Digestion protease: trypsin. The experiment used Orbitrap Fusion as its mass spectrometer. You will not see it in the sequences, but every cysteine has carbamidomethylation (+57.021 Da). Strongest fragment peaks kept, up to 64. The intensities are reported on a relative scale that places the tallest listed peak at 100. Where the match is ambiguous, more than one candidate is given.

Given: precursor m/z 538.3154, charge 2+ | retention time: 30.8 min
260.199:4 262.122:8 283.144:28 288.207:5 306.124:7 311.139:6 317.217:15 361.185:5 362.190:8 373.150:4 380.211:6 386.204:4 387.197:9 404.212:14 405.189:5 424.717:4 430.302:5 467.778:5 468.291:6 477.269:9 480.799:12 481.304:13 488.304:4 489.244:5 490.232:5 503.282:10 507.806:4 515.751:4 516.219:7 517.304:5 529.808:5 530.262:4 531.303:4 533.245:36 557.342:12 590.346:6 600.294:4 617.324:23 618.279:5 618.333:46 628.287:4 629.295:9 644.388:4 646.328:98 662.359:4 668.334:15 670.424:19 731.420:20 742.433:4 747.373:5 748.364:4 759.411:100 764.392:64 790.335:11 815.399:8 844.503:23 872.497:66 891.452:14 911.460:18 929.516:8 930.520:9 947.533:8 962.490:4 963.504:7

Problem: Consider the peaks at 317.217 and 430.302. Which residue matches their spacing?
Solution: The gap is 113.085, which matches leucine or isoleucine (L/I), residue mass 113.084.

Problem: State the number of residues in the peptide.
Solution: Peptide length = 9 residues.

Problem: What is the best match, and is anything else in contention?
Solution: DRFNILLGK, confident, 99%

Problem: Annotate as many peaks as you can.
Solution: 317.217 -> y3; 380.211 -> b6^2; 430.302 -> y4; 480.799 -> y8^2; 481.304 -> y8^2+i; 516.219 -> b4-17; 529.808 -> p-17^2; 531.303 -> int(RFNI); 533.245 -> b4; 618.333 -> a5; 629.295 -> b5-17; 646.328 -> b5; 731.420 -> a6; 759.411 -> b6; 844.503 -> a7; 872.497 -> b7; 929.516 -> b8; 930.520 -> b8+i
Probable second peptide in the scan: IADWLSATAK (2+), giving 477.269 -> y5; 590.346 -> y6; 891.452 -> y8; 962.490 -> y9